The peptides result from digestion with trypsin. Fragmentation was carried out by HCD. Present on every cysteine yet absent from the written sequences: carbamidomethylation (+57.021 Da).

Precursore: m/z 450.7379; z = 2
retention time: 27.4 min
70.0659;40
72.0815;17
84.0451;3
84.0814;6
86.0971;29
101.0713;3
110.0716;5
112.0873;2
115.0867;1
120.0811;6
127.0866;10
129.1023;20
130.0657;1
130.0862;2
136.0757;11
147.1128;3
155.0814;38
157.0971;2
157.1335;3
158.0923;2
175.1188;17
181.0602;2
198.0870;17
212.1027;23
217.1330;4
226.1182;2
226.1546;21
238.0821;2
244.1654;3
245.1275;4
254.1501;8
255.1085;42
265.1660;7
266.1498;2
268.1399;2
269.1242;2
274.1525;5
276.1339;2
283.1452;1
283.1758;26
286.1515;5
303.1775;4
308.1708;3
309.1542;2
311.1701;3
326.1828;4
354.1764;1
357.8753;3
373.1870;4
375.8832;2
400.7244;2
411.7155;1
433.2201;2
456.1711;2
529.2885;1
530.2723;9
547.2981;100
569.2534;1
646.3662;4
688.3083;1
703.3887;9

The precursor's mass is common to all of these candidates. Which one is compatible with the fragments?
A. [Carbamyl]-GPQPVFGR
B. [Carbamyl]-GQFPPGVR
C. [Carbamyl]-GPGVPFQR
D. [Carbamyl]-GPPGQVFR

Choice C, [Carbamyl]-GPGVPFQR. b and y ions that find a matching peak: 4 for A, 2 for B, 10 for C and 4 for D.

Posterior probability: 0.99
Assignments:
70.0659,immonium P
72.0815,immonium V
84.0451,immonium Q-NH3
101.0713,immonium Q
112.0873,immonium R-NH3
120.0811,immonium F
127.0866,internal PG-CO
129.1023,internal GV-CO
155.0814,internal PG
157.0971,internal GV
158.0923,y1-NH3
175.1188,y1
198.0870,b2
217.1330,internal PF-CO
245.1275,internal PF
254.1501,internal PGV
255.1085,b3
274.1525,y4(2+)
276.1339,internal FQ
286.1515,y2-NH3
303.1775,y2
326.1828,a4
354.1764,b4
373.1870,internal PFQ
400.7244,y7(2+)
433.2201,b5-H2O
529.2885,y4-H2O
530.2723,y4-NH3
547.2981,y4
646.3662,y5
703.3887,y6